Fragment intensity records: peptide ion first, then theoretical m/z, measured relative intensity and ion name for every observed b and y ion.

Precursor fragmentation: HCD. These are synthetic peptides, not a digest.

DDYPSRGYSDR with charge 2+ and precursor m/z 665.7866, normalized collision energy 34
[
• 175.119 — 25 [y1]
• 231.061 — 2 [b2]
• 377.178 — 2 [y3]
• 469.228 — 6 [y8²⁺]
• 550.760 — 100 [y9²⁺]
• 597.263 — 5 [y5]
• 734.310 — 1 [b6]
• 1041.427 — 2 [b9]
• 1156.454 — 6 [b10]
]

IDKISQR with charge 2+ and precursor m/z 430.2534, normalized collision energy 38
[
• 175.119 — 100 [y1]
• 303.178 — 5 [y2]
• 316.198 — 10 [y5²⁺]
• 357.213 — 8 [b3]
• 373.711 — 14 [y6²⁺]
• 390.210 — 68 [y3]
• 470.297 — 2 [b4]
• 503.294 — 80 [y4]
• 631.389 — 42 [y5]
• 685.388 — 2 [b6]
• 746.416 — 66 [y6]
]

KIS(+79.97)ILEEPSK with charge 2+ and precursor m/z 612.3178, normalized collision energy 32
[
• 147.113 — 26 [y1]
• 234.145 — 17 [y2]
• 242.186 — 32 [b2]
• 331.198 — 100 [y3]
• 409.185 — 3 [b3]
• 460.240 — 21 [y4]
• 589.283 — 18 [y5]
• 635.353 — 3 [b5]
• 702.367 — 31 [y6]
• 764.395 — 8 [b6]
• 815.451 — 25 [y7]
• 893.438 — 13 [b7]
• 982.449 — 15 [y8]
• 1095.533 — 3 [y9]
]

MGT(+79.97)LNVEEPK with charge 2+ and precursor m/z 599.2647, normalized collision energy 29
[
• 147.113 — 6 [y1]
• 189.069 — 11 [b2]
• 244.166 — 35 [y2]
• 370.083 — 9 [b3]
• 373.208 — 5 [y3]
• 414.727 — 2 [y7²⁺]
• 502.251 — 19 [y4]
• 505.234 — 86 [y8²⁺]
• 597.210 — 2 [b5]
• 601.319 — 15 [y5]
• 715.362 — 100 [y6]
• 828.446 — 13 [y7]
• 1009.460 — 16 [y8]
• 1066.482 — 5 [y9]
]

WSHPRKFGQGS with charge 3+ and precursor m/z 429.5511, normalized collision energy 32
[
• 106.050 — 53 [y1]
• 163.071 — 23 [y2]
• 274.119 — 2 [b2]
• 291.130 — 2 [y3]
• 332.669 — 1 [b5²⁺]
• 348.151 — 3 [y4]
• 411.178 — 3 [b3]
• 438.738 — 26 [y8²⁺]
• 470.251 — 5 [b7²⁺]
• 498.762 — 37 [b8²⁺]
• 507.267 — 40 [y9²⁺]
• 550.783 — 100 [y10²⁺]
• 562.791 — 1 [b9²⁺]
• 623.315 — 2 [y6]
• 664.331 — 2 [b5]
• 779.416 — 2 [y7]
• 876.469 — 73 [y8]
• 996.516 — 1 [b8]
]

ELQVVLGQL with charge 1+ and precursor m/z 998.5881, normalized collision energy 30
[
• 243.134 — 12 [b2]
• 260.160 — 5 [y2]
• 317.182 — 6 [y3]
• 371.193 — 100 [b3]
• 430.266 — 6 [y4]
• 470.261 — 89 [b4]
• 529.334 — 6 [y5]
• 569.329 — 52 [b5]
• 682.413 — 12 [b6]
]

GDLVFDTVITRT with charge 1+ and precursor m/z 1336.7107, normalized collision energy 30
[
• 276.167 — 4 [y2]
• 286.140 — 6 [b3]
• 377.214 — 5 [y3]
• 385.208 — 9 [b4]
• 490.298 — 4 [y4]
• 532.277 — 4 [b5]
• 589.367 — 12 [y5]
• 690.414 — 100 [y6]
• 748.351 — 7 [b7]
• 805.441 — 4 [y7]
• 847.420 — 8 [b8]
• 952.510 — 3 [y8]
• 960.504 — 2 [b9]
• 1164.662 — 71 [y10]
• 1217.652 — 14 [b11]
]

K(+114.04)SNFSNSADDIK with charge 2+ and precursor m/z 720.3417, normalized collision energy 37
[
• 147.113 — 93 [y1]
• 260.197 — 100 [y2]
• 330.177 — 21 [b2]
• 375.224 — 45 [y3]
• 444.220 — 20 [b3]
• 490.251 — 30 [y4]
• 561.288 — 28 [y5]
• 591.289 — 14 [b4]
• 648.320 — 38 [y6]
• 762.363 — 29 [y7]
• 849.395 — 79 [y8]
• 996.463 — 46 [y9]
• 1110.506 — 48 [y10]
• 1197.538 — 40 [y11]
]

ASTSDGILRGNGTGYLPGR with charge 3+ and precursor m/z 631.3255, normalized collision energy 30
[
• 159.076 — 14 [b2]
• 175.119 — 7 [y1]
• 329.193 — 20 [y3]
• 442.277 — 7 [y4]
• 574.302 — 11 [y11²⁺]
• 605.341 — 7 [y5]
• 630.844 — 55 [y12²⁺]
• 662.362 — 18 [y6]
• 687.386 — 11 [y13²⁺]
• 715.897 — 100 [y14²⁺]
• 763.410 — 3 [y7]
• 773.410 — 69 [y15²⁺]
• 816.926 — 97 [y16²⁺]
• 820.431 — 6 [y8]
• 867.450 — 52 [y17²⁺]
• 910.966 — 15 [y18²⁺]
• 991.496 — 4 [y10]
]

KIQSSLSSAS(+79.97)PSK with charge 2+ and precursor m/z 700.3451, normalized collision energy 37
[
• 147.113 — 78 [y1]
• 234.145 — 30 [y2]
• 242.186 — 37 [b2]
• 331.198 — 100 [y3]
• 656.265 — 19 [y6]
• 743.297 — 26 [y7]
• 943.413 — 22 [y9]
• 1030.445 — 30 [y10]
]